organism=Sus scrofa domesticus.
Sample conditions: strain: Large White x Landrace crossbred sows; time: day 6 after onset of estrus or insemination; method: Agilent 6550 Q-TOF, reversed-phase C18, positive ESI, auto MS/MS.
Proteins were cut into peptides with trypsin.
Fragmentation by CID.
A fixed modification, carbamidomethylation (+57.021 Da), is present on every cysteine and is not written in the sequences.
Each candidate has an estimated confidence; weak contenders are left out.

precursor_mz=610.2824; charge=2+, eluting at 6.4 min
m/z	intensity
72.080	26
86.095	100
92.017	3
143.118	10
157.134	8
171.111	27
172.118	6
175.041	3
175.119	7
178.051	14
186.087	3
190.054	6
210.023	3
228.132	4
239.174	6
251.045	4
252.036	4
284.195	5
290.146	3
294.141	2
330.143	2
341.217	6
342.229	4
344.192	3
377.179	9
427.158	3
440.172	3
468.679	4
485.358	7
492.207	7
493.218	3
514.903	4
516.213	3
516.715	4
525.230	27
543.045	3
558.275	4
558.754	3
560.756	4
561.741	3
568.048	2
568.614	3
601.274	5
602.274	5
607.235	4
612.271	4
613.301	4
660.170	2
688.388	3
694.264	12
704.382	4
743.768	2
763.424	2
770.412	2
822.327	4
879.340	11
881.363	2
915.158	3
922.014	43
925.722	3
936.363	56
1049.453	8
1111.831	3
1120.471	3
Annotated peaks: 175.119 (y1 +R); 290.146 (y2 +D); 377.179 (y3 +S); 492.207 (y4 +D); 607.235 (y5 +D); 694.264 (y6 +S); 822.327 (y7 +Q); 879.340 (y8 +G); 440.172 (y8^2); 936.363 (y9 +G); 468.679 (y9^2); 1049.453 (y10 +I); 525.230 (y10^2); 1120.471 (y11 +A); 560.756 (y11^2); 171.111 (b2 +VA); 284.195 (b3 +I); 341.217 (b4 +G); 516.715 (y10-NH3^2); 143.118 (a2); 601.274 (parent-H2O^2); 186.087 (int GQ); 330.143 (int GGQS); 72.080 (Imm-V); 86.095 (Imm-L/I)
Peptide call: VAIGGQSDDSDR
Estimated confidence: 0.99
PTMs: none; Formula: C47H78N16O22; Theoretical neutral mass: 1218.5477 Da; Intensity explained: 65%; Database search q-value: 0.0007; Precursor neutral mass: 1218.550 Da; Stretches of unproven order: none